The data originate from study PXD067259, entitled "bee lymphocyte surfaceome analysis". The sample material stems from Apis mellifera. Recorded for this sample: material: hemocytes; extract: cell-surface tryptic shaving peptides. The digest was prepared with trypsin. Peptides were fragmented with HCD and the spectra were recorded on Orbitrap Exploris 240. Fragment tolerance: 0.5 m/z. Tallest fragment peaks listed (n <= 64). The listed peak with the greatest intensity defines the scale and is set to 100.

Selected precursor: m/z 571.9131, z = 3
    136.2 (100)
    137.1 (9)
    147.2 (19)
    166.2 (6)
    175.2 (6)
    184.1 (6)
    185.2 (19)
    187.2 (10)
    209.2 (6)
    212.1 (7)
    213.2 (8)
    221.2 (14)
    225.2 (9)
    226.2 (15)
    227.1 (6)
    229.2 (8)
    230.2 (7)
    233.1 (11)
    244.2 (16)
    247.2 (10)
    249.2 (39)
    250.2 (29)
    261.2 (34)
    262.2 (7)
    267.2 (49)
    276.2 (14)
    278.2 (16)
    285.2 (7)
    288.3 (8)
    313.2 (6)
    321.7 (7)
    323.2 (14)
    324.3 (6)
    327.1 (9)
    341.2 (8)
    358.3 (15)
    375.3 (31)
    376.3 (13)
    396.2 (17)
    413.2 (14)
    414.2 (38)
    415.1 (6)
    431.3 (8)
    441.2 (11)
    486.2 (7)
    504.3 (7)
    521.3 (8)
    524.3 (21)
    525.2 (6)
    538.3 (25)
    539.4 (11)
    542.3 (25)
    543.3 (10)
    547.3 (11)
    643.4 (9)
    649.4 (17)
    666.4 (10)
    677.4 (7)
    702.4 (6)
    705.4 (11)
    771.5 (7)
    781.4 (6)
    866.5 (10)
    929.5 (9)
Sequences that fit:
#1 EHFQYNNDQYNNK: very high, 99%
Modifications: none
Elemental formula: C74H100N22O26
Monoisotopic mass: 1712.7179 Da
Cleavages seen: 10 of 12
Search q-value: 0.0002
Protein match: Uncharacterized protein DDB_G0283357 (LOC725387, A0A7M7FYQ3)
Protein positions: 489-501
Taxon: Apis mellifera
Fragment matches: 147.2 is y_1, 261.2 is y_2, 375.3 is y_3, 538.3 is y_4, 666.4 is y_5, 781.4 is y_6, 267.2 is b_2, 414.2 is b_3, 542.3 is b_4, 705.4 is b_5, 244.2 is y_2-NH3, 358.3 is y_3-NH3, 521.3 is y_4-NH3, 649.4 is y_5-NH3, 249.2 is b_2-H2O, 396.2 is b_3-H2O, 524.3 is b_4-H2O, 677.4 is a_5, 136.2 is immonium Y, 415.1 is b_3 iso1, 539.4 is y_4 iso1, 543.3 is b_4 iso1